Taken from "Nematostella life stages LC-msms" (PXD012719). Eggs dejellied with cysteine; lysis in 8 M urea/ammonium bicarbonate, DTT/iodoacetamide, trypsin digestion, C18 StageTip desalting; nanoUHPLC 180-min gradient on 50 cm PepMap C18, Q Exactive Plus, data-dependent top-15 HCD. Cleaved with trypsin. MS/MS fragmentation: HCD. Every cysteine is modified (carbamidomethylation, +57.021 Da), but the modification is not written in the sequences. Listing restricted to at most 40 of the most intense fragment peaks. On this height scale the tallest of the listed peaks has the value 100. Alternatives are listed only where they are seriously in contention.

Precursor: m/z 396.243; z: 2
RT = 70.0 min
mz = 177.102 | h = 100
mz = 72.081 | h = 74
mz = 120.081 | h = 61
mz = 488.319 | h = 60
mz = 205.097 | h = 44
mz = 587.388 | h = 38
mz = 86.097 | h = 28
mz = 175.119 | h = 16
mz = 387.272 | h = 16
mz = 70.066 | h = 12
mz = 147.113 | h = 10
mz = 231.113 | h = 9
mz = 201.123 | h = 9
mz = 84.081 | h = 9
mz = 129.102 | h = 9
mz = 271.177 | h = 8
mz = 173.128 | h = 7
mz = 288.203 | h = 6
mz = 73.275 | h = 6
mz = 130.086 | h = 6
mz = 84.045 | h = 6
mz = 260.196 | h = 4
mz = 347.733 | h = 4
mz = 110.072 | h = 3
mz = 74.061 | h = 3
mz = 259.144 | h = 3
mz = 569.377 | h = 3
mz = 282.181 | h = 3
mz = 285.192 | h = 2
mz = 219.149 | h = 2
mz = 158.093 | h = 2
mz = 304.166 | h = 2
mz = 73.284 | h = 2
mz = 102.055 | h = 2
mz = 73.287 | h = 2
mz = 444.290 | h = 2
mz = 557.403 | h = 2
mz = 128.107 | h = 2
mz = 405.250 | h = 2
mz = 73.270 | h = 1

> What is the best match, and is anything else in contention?
- GFVTVLR, probability 99%

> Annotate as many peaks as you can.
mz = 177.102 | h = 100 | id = a2
mz = 72.081 | h = 74 | id = Imm-V
mz = 120.081 | h = 61 | id = Imm-F
mz = 488.319 | h = 60 | id = y4
mz = 205.097 | h = 44 | id = b2
mz = 587.388 | h = 38 | id = y5
mz = 86.097 | h = 28 | id = Imm-L/I
mz = 175.119 | h = 16 | id = y1
mz = 387.272 | h = 16 | id = y3
mz = 70.066 | h = 12 | id = none
mz = 147.113 | h = 10 | id = none
mz = 231.113 | h = 9 | id = none
mz = 201.123 | h = 9 | id = int(VT)
mz = 84.081 | h = 9 | id = none
mz = 129.102 | h = 9 | id = none
mz = 271.177 | h = 8 | id = y2-NH3
mz = 173.128 | h = 7 | id = int(VT-CO)
mz = 288.203 | h = 6 | id = y2
mz = 73.275 | h = 6 | id = none
mz = 130.086 | h = 6 | id = none
mz = 84.045 | h = 6 | id = none
mz = 260.196 | h = 4 | id = none
mz = 347.733 | h = 4 | id = none
mz = 110.072 | h = 3 | id = none
mz = 74.061 | h = 3 | id = Imm-T
mz = 259.144 | h = 3 | id = none
mz = 569.377 | h = 3 | id = y5-H2O
mz = 282.181 | h = 3 | id = none
mz = 285.192 | h = 2 | id = y5-H2O++
mz = 219.149 | h = 2 | id = none
mz = 158.093 | h = 2 | id = y1-NH3
mz = 304.166 | h = 2 | id = b3
mz = 73.284 | h = 2 | id = none
mz = 102.055 | h = 2 | id = none
mz = 73.287 | h = 2 | id = none
mz = 444.290 | h = 2 | id = none
mz = 557.403 | h = 2 | id = none
mz = 128.107 | h = 2 | id = none
mz = 405.250 | h = 2 | id = none
mz = 73.270 | h = 1 | id = none

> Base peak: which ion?
The peak at m/z 177.102 comes from a2, that is, the first 2 residues (GF), charge 1+, minus CO.

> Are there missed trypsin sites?
No, none.

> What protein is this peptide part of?
THO complex subunit 2 (NEMVEDRAFT_v1g80056, A7RFE1), residues 919 to 925; it is shared, with other genes numbering 2.

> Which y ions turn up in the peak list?
y1, y2, y3, y4 and y5.